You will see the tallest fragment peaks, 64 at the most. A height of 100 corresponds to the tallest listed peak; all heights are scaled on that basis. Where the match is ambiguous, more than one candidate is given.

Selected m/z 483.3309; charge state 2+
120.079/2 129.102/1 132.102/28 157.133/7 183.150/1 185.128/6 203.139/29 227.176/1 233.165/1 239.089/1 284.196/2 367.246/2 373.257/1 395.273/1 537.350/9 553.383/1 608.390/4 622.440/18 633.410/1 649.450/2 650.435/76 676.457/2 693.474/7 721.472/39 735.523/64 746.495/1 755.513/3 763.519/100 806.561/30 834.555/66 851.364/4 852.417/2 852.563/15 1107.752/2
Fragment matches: 763.519 b7, 650.435 b6, 834.555 b8, 735.523 a7, 806.561 a8, 203.139 y2, 132.102 y1, 622.440 a6, 852.563 y8, 537.350 b5, 185.128 y2-H2O, 755.513 y7, 367.246 b3, 284.196 internal-LGL, 633.410 b6-NH3, 227.176 internal-LL, 183.150 a2, 746.495 b7-NH3, 373.257 b7-H2O++
Top candidate: LPRLGLLAL (99%)
Mods: none; Formula: C46H84N12O10; Calculated monoisotopic mass: 964.6433 Da; Mass error: +4.0 ppm; Explained intensity: 86%; Backbone bonds with an ion: 7 of 8; Protein's organism: Homo sapiens

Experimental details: The material is from Homo sapiens. The sample: strain: C1R.B*07:02; material: B-lymphoblastoid cells; genotype: transfected with HLA-B*07:02; treatment: uninfected; extract: HLA class I peptides immunopurified with W6/32 antibody; fraction: pool 6. The peptides under study were measured in the absence of a protease digestion step. Mass spectrometer used: Q Exactive.